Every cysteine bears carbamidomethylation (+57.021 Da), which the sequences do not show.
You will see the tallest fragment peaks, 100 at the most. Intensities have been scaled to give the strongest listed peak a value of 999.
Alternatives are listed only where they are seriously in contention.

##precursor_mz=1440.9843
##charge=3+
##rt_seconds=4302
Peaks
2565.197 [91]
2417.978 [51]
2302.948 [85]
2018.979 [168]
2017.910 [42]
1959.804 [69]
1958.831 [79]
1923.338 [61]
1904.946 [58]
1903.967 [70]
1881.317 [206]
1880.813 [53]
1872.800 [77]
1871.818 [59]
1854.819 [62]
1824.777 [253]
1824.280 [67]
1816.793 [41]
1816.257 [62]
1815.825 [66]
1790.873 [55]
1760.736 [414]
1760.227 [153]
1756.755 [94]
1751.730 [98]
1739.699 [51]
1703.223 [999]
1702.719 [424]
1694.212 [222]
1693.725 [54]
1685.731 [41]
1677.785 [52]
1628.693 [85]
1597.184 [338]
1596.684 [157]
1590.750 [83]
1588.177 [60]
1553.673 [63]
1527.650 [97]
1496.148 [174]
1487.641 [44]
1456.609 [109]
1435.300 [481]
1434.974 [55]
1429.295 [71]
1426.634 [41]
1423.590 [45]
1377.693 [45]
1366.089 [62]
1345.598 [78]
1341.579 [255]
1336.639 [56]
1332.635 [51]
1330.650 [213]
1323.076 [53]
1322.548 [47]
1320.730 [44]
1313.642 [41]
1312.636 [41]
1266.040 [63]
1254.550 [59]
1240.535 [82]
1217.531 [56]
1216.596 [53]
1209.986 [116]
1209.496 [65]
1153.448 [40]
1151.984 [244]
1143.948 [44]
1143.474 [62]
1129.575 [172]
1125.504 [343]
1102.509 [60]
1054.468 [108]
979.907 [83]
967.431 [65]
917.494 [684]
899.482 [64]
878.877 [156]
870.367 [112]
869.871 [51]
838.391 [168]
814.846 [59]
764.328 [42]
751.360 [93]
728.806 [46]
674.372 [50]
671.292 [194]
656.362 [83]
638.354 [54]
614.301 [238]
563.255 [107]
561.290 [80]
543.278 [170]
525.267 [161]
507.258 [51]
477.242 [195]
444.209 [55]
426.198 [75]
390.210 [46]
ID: SSISSVLKDPDSNPYSLLDNTESDQTADTDASESHHSTNR [very strong, 99%]
Error: +3.2 ppm | Intensity explained: 84% | Taxon: Homo sapiens | Observed mass: 4319.931 Da | Order not fixed by the main ion series: S1-V6, P10-D11, P14-Y15, N20-E22, S23-D24, T38-R40
Fragment annotation:
- 390.210: y3
- 444.209: b5-H2O
- 477.242: y4
- 543.278: b6-H2O
- 561.290: b6
- 563.255: y10(2+)
- 614.301: y5
- 656.362: b7-H2O
- 671.292: y12(2+)
- 674.372: b7
- 728.806: y13(2+)
- 751.360: y6
- 764.328: y14(2+)
- 814.846: y15(2+)
- 838.391: y7
- 869.871: y16-H2O(2+)
- 870.367: y16-NH3(2+)
- 878.877: y16(2+)
- 899.482: b9-H2O
- 917.494: b9
- 967.431: y8
- 979.907: y18(2+)
- 1054.468: y9
- 1125.504: y10
- 1129.575: b11
- 1143.474: y21-NH3(2+)
- 1151.984: y21(2+)
- 1209.496: y22(2+)
- 1216.596: b12
- 1240.535: y11
- 1266.040: y23(2+)
- 1312.636: b13-H2O
- 1313.642: b13-NH3
- 1330.650: b13
- 1341.579: y12
- 1366.089: y25(2+)
- 1434.974: precursor-H2O(3+)
- 1435.300: precursor-NH3(3+)
- 1456.609: y13
- 1487.641: y27-NH3(2+)
- 1496.148: y27(2+)
- 1527.650: y14
- 1588.177: y29-NH3(2+)
- 1590.750: b15
- 1596.684: y29(2+)
- 1597.184: y29(2+)+i
- 1628.693: y15
- 1677.785: b16
- 1693.725: y31-H2O(2+)
- 1694.212: y31-NH3(2+)
- 1702.719: y31(2+)
- 1703.223: y31(2+)+i
- 1739.699: y16-NH3
- 1751.730: y32-NH3(2+)
- 1756.755: y16
- 1760.227: y32(2+)
- 1760.736: y32(2+)+i
- 1790.873: b17
- 1824.280: y33(2+)
- 1824.777: y33(2+)+i
- 1871.818: y34-H2O(2+)
- 1880.813: y34(2+)
- 1881.317: y34(2+)+i
- 1903.967: b18
- 1958.831: y18
- 2018.979: b19
- 2302.948: y21
- 2417.978: y22
- 2565.197: b24

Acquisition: Organism: Homo sapiens. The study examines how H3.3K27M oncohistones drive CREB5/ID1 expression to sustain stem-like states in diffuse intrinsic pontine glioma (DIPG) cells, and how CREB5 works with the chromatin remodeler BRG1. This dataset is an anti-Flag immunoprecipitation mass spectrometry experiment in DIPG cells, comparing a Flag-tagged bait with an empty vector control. The sample: material: cells; extract: anti-Flag immunoprecipitation. The protease used was trypsin. Fragmentation: HCD; instrument: Q Exactive HF.